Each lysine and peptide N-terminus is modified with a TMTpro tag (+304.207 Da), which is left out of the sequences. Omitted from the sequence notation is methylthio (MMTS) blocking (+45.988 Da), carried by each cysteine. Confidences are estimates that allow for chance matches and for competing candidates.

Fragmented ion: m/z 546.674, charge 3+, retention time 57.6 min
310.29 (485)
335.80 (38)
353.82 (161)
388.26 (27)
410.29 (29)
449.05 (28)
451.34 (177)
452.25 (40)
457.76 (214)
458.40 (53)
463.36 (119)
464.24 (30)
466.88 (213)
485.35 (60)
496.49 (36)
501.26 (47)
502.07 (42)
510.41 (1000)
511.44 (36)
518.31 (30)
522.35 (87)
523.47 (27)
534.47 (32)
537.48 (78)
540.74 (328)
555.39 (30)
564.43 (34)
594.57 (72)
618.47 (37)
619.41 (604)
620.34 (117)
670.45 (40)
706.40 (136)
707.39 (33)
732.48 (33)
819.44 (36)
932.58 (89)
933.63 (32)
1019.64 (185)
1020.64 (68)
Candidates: {"VTVQSLSPAK": "firm, 99%"}
PTMs: only the fixed ones
Elemental formula: C61[13C]14H130N14[15N]4O21
Monoisotopic mass: 1637.0009 Da
Matched intensity: 84%
Cleavages seen: 5 of 9
Taxon: Homo sapiens
Peak labels:
510.41  b(7)^2
619.41  y(3)
310.29  y(3)^2
540.74  p-H2O^3
457.76  b(6)-H2O^2
466.88  b(6)^2
1019.64  b(7)
451.34  y(1)
353.82  y(4)^2
706.40  y(4)
620.34  y(3) iso1
932.58  b(6)
522.35  y(2)
594.57  b(9)^2
1020.64  b(7) iso1
501.26  b(7)-H2O^2
452.25  y(1) iso1
707.39  y(4) iso1
732.48  b(4)
933.63  b(6) iso1
523.47  y(2) iso1

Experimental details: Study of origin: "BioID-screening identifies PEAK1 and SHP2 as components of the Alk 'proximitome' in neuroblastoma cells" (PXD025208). Sample: Homo sapiens. Sample details: strain: neuroblastoma cell line expressing inducible ALK-BirA*; material: cells; extract: streptavidin pull-down of biotinylated proteins. enzyme=trypsin. The instrument in this experiment was Orbitrap Fusion Lumos; ions were fragmented by CID. Low-resolution MS/MS; allow 0.5 m/z on fragment masses.